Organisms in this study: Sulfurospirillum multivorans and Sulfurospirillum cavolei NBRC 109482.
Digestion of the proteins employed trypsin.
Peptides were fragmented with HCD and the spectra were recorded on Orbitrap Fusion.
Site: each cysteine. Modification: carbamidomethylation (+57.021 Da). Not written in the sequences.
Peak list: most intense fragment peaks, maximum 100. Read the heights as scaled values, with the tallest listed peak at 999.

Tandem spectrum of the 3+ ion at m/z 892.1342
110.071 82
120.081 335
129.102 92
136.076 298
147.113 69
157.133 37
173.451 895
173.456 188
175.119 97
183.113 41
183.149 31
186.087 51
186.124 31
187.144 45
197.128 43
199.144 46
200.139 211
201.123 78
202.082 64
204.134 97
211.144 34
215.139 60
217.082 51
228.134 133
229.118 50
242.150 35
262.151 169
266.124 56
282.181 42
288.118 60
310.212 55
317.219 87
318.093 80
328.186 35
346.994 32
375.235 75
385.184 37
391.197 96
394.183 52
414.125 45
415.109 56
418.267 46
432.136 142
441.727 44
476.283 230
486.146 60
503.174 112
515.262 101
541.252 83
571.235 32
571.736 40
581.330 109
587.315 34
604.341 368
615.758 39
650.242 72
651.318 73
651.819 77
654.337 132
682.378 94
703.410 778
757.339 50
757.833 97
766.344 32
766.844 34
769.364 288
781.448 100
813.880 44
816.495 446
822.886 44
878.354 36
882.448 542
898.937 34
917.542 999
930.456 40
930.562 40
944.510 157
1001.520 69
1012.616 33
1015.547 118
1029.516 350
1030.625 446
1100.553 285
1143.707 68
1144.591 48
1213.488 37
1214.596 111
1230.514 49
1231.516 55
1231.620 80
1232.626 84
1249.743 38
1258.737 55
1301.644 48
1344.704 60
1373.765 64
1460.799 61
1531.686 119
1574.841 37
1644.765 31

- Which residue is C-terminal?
  R (arginine).

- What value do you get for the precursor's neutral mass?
  The expression (m/z − 1.00728) × 3 evaluates to 2673.381 Da.

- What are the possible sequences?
  HQQFLDLFANSDDLLTIVQTLSR 99%

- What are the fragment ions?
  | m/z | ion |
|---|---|
| 917.542 | y8 |
| 703.410 | y6 |
| 882.448 | b7 |
| 816.495 | y7 |
| 1030.625 | y9 |
| 604.341 | y5 |
| 1029.516 | b8 |
| 120.081 | Imm-F |
| 769.364 | b6 |
| 1100.553 | b9 |
| 476.283 | y4 |
| 262.151 | y2 |
| 944.510 | y17-H2O^2 |
| 432.136 | int(NSDD) |
| 654.337 | b5 |
| 1531.686 | b13 |
| 1214.596 | b10 |
| 515.262 | b8^2 |
| 175.119 | y1 |
| 757.833 | b13-NH3^2 |
| 541.252 | b4 |
| 110.071 | Imm-H |
| 318.093 | int(SDD) |
| 201.123 | int(LS) |
| 651.819 | b11^2 isotope |
| 375.235 | y3 |
| 651.318 | b11^2 |
| 1001.520 | a8 |
| 1143.707 | y10 |
| 1373.765 | y12 |
| 202.082 | int(NS) |
| 1460.799 | y13 |
| 215.139 | int(LT) |
| 266.124 | b2 |
| 1258.737 | y11 |
| 394.183 | b3 |
| 186.087 | int(AN) |
| 757.339 | b13-H2O^2 |
| 229.118 | int(LD) |
| 187.144 | int(LT-CO) |
| 822.886 | b14^2 |
| 441.727 | b7^2 |
| 813.880 | b14-H2O^2 |
| 197.128 | int(LT-H2O) |
| 183.113 | int(LS-H2O) |
| 1574.841 | y14 |
| 385.184 | b6^2 |
| 766.844 | b13^2 isotope |
| 587.315 | y5-NH3 |
| 1012.616 | y9-H2O |
| 766.344 | b13^2 |
| 1644.765 | b14 |
Likely interfering peptide: NLYGTDMYGSGAVLSEAYVTYTLGK (3+), giving y1 147.113, y2 204.134, b2 228.134, y3 317.219, b3 391.197, y4 418.267, y5 581.330, y6 682.378, y7 781.448, y9 1015.547, y10 1144.591, b12 1230.514, y11 1231.620, y12 1344.704